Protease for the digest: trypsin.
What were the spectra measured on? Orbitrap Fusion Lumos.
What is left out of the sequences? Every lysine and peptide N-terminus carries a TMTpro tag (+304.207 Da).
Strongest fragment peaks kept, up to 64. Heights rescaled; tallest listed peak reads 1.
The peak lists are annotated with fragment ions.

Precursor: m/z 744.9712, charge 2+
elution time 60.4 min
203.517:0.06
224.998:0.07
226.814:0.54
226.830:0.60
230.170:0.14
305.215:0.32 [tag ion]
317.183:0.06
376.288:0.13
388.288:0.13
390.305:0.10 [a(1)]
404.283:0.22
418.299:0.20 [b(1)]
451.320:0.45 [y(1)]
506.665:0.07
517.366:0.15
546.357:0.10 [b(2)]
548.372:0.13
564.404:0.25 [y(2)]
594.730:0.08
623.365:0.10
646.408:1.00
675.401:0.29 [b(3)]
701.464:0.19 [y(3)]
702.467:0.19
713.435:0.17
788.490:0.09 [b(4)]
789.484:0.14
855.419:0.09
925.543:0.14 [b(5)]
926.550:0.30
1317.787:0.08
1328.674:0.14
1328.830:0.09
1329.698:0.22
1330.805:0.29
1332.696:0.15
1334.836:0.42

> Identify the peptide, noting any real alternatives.
IQEIHIK [99%]

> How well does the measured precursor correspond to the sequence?
The mass error is -2.9 ppm, as the calculated m/z is 744.9733.

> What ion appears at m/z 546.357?
The peak at m/z 546.357 comes from b(2), that is, the first 2 residues (IQ), charge 1+.